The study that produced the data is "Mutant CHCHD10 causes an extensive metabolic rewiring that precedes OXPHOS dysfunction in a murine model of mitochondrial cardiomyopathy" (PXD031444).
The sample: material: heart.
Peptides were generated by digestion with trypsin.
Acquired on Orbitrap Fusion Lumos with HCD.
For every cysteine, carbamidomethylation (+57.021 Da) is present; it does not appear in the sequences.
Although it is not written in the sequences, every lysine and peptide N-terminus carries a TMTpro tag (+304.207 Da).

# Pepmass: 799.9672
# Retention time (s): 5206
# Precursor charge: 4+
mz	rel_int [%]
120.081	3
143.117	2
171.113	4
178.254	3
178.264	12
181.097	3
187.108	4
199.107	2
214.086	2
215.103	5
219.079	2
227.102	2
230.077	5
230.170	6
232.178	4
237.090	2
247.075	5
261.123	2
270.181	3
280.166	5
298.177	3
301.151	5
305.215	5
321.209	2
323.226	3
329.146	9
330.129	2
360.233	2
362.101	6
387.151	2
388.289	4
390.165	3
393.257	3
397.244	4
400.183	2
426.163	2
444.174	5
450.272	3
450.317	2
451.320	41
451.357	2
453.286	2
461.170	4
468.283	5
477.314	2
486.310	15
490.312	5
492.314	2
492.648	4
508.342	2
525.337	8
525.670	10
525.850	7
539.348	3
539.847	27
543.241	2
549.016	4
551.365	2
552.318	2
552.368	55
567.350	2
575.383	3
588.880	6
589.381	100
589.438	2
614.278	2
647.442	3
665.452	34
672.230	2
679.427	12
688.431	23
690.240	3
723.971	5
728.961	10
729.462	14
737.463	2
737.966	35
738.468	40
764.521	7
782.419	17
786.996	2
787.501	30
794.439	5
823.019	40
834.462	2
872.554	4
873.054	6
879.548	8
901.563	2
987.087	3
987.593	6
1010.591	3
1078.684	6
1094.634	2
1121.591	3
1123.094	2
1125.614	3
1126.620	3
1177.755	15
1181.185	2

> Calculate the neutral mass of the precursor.
3195.840 Da, i.e. (m/z − 1.00728) × 4.

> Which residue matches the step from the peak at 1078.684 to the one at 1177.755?
The gap is 99.071, which matches valine (V), residue mass 99.068.

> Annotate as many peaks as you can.
451.320 y(1)
552.368 y(2)
665.452 y(3)
764.521 y(4)
879.548 y(5)
1010.591 y(6)
1125.614 y(7)
490.312 b(3)^2+
1078.684 b(4)
539.847 b(4)^2+
1177.755 b(5)
589.381 b(5)^2+
688.431 b(7)^2+
737.966 b(8)^2+
787.501 b(9)^2+
823.019 b(10)^2+
872.554 b(11)^2+
987.087 b(14)^2+
647.442 y(3)-H2O
679.427 b(7)-H2O^2+
728.961 b(8)-H2O^2+
143.117 int(VA-CO)
171.113 int(VA)
181.097 int(PT-H2O)
187.108 int(DV-CO)
199.107 int(PT)
215.103 int(DV)
219.079 int(DM-CO)
230.077 int(GGD)
247.075 int(DM)
270.181 int(VVA)
280.166 int(VPT-H2O)
298.177 int(VPT)
329.146 int(VGGD)
330.129 int(DVD)
362.101 int(DMD)
387.151 int(GDVD)
397.244 int(VVPT)
461.170 int(DVDM)
468.283 int(PTVVA)
567.350 int(PTVVAV)
305.215 tag ion
729.462 b(8)-H2O^2+ iso1
738.468 b(8)^2+ iso1
873.054 b(11)^2+ iso1
987.593 b(14)^2+ iso1
1126.620 y(7) iso1

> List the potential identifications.
KQNVVPTVVAVGGDVDMDVLTK
Est. probability: 0.99

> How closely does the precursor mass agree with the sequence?
Calc. m/z 799.9662, error +1.2 ppm.

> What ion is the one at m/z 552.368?
The peak at m/z 552.368 is the ion y(2), which here means the last 2 residues (TK), charge 1+.

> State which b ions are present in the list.
b3, b4, b5, b7, b8, b9, b10, b11 and b14.